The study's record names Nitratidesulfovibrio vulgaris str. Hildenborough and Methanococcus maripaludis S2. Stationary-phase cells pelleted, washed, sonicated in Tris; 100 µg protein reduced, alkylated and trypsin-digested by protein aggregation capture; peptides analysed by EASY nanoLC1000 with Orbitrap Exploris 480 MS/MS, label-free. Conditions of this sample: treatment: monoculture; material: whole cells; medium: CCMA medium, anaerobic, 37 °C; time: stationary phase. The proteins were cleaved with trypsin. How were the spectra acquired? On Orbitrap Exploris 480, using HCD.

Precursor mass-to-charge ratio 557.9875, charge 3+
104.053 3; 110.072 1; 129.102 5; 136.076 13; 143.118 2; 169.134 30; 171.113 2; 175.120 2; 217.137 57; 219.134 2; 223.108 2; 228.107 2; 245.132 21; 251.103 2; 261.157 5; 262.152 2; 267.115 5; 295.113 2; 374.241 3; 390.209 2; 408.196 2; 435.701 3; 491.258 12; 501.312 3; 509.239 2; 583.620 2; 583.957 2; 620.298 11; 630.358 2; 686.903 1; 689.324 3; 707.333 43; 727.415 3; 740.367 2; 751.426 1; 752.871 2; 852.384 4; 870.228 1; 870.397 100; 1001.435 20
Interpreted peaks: 129.10 [y1-H2O], 143.12 [a2], 171.11 [b2], 501.31 [y4], 630.36 [y5], 686.90 [y11 2+], 727.42 [y6], 751.43 [y12 2+]
Candidate: VAEIKEKFPEPTRK
ID confidence: 90%
Precursor mass error: +3.1 ppm | Backbone bonds with an ion: 5 of 13 | Protein: RNA 2'-O-methyl modification protein (NOP5/NOP56) (MMP0596, Q6LZM8) | Species: Methanococcus maripaludis | Precursor neutral mass: 1670.941 Da
Likely interfering peptide: IMYSETQSR (2+), giving 175.12 [y1], 245.13 [b2], 262.15 [y2], 390.21 [y3], 408.20 [b3], 491.26 [y4], 620.30 [y5], 707.33 [y6], 870.40 [y7], 1001.44 [y8]